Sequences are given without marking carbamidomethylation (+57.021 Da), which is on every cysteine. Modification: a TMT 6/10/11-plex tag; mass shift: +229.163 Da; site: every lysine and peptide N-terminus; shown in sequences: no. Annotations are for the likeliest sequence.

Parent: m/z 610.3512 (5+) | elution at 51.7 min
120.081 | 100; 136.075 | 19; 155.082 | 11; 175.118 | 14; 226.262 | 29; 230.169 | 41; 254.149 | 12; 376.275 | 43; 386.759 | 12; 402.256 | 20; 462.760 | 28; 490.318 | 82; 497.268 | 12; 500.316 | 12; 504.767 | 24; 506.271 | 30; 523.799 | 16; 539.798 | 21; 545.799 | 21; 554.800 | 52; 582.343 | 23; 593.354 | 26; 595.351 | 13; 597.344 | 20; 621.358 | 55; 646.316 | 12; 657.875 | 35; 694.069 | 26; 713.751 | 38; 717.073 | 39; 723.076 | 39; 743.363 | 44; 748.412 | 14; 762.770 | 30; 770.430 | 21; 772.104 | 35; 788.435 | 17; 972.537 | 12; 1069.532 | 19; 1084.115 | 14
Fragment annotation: 376.275: y1; 490.318: y2; 621.358: y3; 386.759: b3^2; 500.316: b5^2; 593.354: b7^2; 657.875: b8^2; 595.351: b12^3; 694.069: b15^3; 1084.115: b16^2; 723.076: b16^3; 772.104: b17^3; 539.798: y7-18^2; 120.081: Imm-F; 230.169: whole tag
Shortlist:
* KGQLNADEISLRPAQSFLMNK: 0.99
Monoisotopic mass: 3046.7206 Da | Explained intensity: 49% | Bonds covered: 11 of 20 | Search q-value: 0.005 | Protein: Eukaryotic translation initiation factor 4 gamma 2 (EIF4G2, P78344) | Position in protein: 464-484 | Neutral mass: 3046.720 Da

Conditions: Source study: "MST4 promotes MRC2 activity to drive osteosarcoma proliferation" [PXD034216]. Sample organism: Homo sapiens. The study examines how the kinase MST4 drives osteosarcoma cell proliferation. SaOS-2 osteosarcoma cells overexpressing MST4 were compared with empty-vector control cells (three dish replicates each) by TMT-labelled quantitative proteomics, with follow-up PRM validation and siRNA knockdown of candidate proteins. Sample conditions: strain: SaOS-2; material: osteosarcoma cells; tmt mix: MST4 overexpression and empty vector control, three replicates each. Proteolysis was carried out with trypsin. Instrument used: Orbitrap Fusion. Fragmentation used: HCD.